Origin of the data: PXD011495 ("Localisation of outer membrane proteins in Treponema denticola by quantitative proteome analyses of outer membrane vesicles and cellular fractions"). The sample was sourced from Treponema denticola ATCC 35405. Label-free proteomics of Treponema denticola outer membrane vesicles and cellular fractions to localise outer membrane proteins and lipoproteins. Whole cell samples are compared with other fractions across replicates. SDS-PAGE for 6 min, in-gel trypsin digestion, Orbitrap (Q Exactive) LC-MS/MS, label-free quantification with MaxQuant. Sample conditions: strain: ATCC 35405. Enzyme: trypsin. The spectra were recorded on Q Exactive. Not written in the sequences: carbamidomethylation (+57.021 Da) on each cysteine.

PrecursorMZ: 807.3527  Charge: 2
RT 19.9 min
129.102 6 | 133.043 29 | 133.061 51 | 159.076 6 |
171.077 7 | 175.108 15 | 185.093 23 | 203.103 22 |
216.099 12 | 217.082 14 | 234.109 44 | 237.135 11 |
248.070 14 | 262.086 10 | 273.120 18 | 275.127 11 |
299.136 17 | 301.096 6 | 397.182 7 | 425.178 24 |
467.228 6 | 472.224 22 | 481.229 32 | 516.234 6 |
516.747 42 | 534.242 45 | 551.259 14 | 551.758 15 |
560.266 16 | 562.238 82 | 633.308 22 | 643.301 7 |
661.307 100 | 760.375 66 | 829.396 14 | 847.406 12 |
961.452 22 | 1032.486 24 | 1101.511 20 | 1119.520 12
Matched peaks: 661.307: b6, 562.238: b5, 760.375: b7, 133.061: y1, 534.242: a5, 234.109: y2, 516.747: b10++, 481.229: b9++, 133.043: immonium C(cam), 1032.486: b10, 425.178: b4, 185.093: int. TT-H2O, 961.452: b9, 203.103: int. TT, 472.224: b9-H2O++, 633.308: a6, 1101.511: b11-H2O, 273.120: int. SNA, 560.266: b11++, 551.758: b11-H2O++ 13C, 175.108: int. TT-CO, 551.259: b11-H2O++, 829.396: b8-H2O, 248.070: int. SC, 217.082: y2-NH3, 1119.520: b11, 216.099: y2-H2O, 847.406: b8, 275.127: int. HH, 237.135: int. HV, 262.086: int. CT, 397.182: a4, 643.301: b6-H2O, 159.076: b2
Interpretation: ASEHHVVSNASCTTN
Chance of being right: 0.99
Elemental formula: C63H100N22O26S | Theoretical neutral mass: 1612.6900 Da | Precursor mass error: +0.5 ppm | Matched intensity: 95% | Species: Treponema denticola | Measured neutral mass: 1612.691 Da | Order taken from the database: A1-S2, E3-H4, C12-T13